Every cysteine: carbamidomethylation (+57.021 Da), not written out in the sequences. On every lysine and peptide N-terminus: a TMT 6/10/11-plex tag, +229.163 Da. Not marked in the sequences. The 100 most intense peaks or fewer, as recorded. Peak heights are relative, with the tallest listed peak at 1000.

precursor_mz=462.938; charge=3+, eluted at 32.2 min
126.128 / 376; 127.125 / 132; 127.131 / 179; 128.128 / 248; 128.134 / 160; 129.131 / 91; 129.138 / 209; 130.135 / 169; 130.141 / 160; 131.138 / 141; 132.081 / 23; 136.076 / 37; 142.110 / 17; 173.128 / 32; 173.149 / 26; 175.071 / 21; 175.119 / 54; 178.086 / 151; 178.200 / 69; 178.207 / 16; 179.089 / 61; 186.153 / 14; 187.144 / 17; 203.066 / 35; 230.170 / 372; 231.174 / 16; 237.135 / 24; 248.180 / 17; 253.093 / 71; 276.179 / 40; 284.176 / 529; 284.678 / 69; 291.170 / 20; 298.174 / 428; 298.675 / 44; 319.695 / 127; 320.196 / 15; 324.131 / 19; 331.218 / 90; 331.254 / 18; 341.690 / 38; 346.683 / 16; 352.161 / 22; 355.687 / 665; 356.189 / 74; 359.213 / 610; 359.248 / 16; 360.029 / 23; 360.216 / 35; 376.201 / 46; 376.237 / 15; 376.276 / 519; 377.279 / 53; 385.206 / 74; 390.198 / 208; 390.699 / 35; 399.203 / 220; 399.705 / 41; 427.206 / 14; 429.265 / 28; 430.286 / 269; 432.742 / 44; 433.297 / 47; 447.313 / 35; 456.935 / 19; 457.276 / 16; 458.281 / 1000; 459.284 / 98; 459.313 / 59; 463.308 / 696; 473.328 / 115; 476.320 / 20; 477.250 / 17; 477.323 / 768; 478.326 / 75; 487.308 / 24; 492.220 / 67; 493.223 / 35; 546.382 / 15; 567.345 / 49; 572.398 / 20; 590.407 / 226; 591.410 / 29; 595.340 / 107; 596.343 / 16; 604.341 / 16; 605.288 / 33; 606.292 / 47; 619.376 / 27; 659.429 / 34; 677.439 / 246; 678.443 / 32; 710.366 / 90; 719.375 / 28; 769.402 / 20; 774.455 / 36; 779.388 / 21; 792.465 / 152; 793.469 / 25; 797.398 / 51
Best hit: EVHDSLTK (confidence 99%)
PTMs: only the fixed ones; Molecular formula: C55[13C]8H105N13[15N]2O19; Theoretical neutral mass: 1385.7920 Da; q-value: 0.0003; Protein's organism: Mus musculus; Measured neutral mass: 1385.792 Da; Order not shown by the fragments: none
Fragment matches: 126.13 -> reporter; 127.13 -> reporter; 127.13 -> reporter; 128.13 -> reporter; 128.13 -> reporter; 129.13 -> reporter; 129.14 -> reporter; 130.14 -> reporter; 130.14 -> reporter; 131.14 -> reporter; 175.07 -> internal DS-28; 203.07 -> internal DS; 230.17 -> tag ion; 231.17 -> tag ion iso1; 237.14 -> internal VH; 253.09 -> internal HD; 298.17 -> b3^2; 298.68 -> b3^2 iso1; 331.22 -> a1; 346.68 -> b4-18^2; 352.16 -> internal VHD; 355.69 -> b4^2; 356.19 -> b4^2 iso1; 359.21 -> b1; 359.25 -> y1-17; 360.22 -> b1 iso1; 376.28 -> y1; 377.28 -> y1 iso1; 390.20 -> b5-18^2; 390.70 -> b5-18^2 iso1; 399.20 -> b5^2; 399.71 -> b5^2 iso1; 430.29 -> a2; 456.94 -> p-18^3; 458.28 -> b2; 459.28 -> b2 iso1; 459.31 -> y2-18; 477.32 -> y2; 478.33 -> y2 iso1; 567.35 -> a3; 572.40 -> y3-18; 590.41 -> y3; 591.41 -> y3 iso1; 595.34 -> b3; 596.34 -> b3 iso1; 659.43 -> y4-18; 677.44 -> y4; 678.44 -> y4 iso1; 710.37 -> b4; 769.40 -> a5; 774.46 -> y5-18; 779.39 -> b5-18; 792.47 -> y5; 793.47 -> y5 iso1; 797.40 -> b5

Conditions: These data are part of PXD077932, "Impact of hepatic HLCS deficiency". In terms of species, the sample is from Mus musculus. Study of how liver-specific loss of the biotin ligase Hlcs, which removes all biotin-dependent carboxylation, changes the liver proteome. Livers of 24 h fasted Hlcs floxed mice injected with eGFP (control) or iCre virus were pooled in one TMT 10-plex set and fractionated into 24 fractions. Conditions of this sample: run type: fraction series; material: liver; genotype: Hlcs floxed; time: 24 h fasted; tmt mix: eGFP-injected control and iCre-injected Hlcs liver knockout; fraction: 15. Digestion: trypsin. Fragmentation: HCD; instrument: Orbitrap Fusion Lumos.